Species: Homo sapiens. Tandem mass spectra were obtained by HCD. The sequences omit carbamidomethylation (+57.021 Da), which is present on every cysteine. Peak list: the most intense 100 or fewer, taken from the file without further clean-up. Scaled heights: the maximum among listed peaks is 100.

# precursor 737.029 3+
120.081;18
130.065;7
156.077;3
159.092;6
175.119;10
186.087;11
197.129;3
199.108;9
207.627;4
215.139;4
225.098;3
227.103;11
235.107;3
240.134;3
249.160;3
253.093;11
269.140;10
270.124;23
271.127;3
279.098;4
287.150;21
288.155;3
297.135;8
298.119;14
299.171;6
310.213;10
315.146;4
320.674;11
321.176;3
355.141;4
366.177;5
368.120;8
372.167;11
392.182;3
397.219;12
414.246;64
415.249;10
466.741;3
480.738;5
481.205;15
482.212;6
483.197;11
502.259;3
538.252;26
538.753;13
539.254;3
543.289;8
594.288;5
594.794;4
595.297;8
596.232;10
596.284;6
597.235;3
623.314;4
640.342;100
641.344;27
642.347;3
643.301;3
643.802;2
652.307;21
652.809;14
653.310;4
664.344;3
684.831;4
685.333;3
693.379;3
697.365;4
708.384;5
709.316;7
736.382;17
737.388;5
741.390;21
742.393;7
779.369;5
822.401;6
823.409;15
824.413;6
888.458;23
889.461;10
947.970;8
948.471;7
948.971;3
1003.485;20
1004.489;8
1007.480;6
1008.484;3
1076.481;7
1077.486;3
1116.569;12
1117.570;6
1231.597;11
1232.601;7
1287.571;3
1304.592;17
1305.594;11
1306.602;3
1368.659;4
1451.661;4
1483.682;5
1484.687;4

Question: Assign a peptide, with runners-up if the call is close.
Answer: QWGQLLDHDLDFTPEPAAR - 99%

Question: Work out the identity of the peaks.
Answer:
640.342	y6
414.246	y4
641.344	y6 iso1
538.252	b9-H2O 2+
888.458	y8
741.390	y7
652.307	b11-H2O 2+
287.150	a2
1003.485	y9
120.081	F immonium
1304.592	b11-NH3
823.409	b7-H2O
481.205	internal-LDHD
298.119	b2-NH3
652.809	b11-H2O 2+ iso1
538.753	b9-H2O 2+ iso1
1116.569	y10
397.219	y4-NH3
372.167	b3
1231.597	y11
1305.594	b11-NH3 iso1
253.093	internal-DH
186.087	internal-GQ
227.103	internal-PE
320.674	y6 2+
483.197	b4-NH3
175.119	y1
415.249	y4 iso1
889.461	y8 iso1
199.108	internal-TP
297.135	b2-H2O
368.120	internal-DHD
543.289	y5
595.297	b5-H2O
947.970	y17 2+
1004.489	y9 iso1
1232.601	y11 iso1
1076.481	b9-NH3
948.471	y17 2+ iso1
742.393	y7 iso1
1117.570	y10 iso1
299.171	internal-GQL
482.212	internal-LDHD iso1
824.413	b7-H2O iso1
596.284	b5-NH3
159.092	W immonium
1483.682	y13
480.738	b8-H2O 2+
366.177	internal-LDH
708.384	b6-H2O
653.310	b11-H2O 2+ iso2
684.831	y12 2+
623.314	y6-NH3
355.141	b3-NH3
315.146	b2
207.627	y4 2+
1368.659	y12
1451.661	b12-NH3
1484.687	y13 iso1
321.176	y6 2+ iso1
685.333	y12 2+ iso1
225.098	internal-DH-CO
539.254	b9-H2O 2+ iso2
948.971	y17 2+ iso2
240.134	internal-PAA
1306.602	b11-NH3 iso2
642.347	y6 iso2
1077.486	b9-NH3 iso1
288.155	a2 iso1

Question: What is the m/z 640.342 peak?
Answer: The peak at m/z 640.342 belongs to y6, i.e. the last 6 residues (PEPAAR), charge 1+.

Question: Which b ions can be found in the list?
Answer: b2 and b3.